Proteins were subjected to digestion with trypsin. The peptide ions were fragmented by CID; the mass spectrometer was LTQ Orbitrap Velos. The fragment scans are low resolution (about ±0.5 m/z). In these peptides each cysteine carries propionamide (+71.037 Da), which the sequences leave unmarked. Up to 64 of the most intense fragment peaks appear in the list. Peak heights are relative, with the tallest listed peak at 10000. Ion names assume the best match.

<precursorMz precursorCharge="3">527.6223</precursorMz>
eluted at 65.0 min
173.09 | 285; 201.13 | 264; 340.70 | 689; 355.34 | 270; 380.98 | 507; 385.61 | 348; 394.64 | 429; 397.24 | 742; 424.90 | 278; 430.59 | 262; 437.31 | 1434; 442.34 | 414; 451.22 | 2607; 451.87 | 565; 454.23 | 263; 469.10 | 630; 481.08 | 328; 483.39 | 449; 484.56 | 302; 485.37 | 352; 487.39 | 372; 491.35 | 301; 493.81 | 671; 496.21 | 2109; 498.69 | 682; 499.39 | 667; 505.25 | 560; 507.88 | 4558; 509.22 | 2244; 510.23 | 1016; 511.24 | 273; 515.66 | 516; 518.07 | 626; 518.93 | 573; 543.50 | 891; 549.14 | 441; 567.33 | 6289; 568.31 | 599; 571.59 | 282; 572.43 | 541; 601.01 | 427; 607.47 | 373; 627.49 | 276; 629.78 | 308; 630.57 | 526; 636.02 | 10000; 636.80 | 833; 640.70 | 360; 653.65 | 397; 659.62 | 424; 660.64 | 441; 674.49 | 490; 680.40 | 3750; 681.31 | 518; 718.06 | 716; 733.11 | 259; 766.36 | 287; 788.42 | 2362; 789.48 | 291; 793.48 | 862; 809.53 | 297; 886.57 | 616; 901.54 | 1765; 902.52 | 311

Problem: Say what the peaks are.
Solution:
m/z 496.21: y4+
m/z 567.33: y5+ +A
m/z 680.40: y6+ +L
m/z 793.48: y7+ +I
m/z 397.24: y7++
m/z 505.25: y9++ +SE
m/z 572.43: b6+
m/z 788.42: b8+ +SE
m/z 901.54: b9+ +I
m/z 451.22: b9++
m/z 507.88: b10++ +L
m/z 543.50: b11++ +A
m/z 674.49: b13++ +DF
m/z 568.31: y5+ isotope
m/z 681.31: y6+ isotope
m/z 789.48: b8+ isotope
m/z 902.52: b9+ isotope

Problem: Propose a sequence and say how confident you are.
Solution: KVSGSISEILADFSK
Match probability: 99%

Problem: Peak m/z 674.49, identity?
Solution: m/z 674.49 is due to b13++, that is, the first 13 residues (KVSGSISEILADF), charge 2+.

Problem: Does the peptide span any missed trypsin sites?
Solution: The missed-cleavage count is 1, with no cut after K1.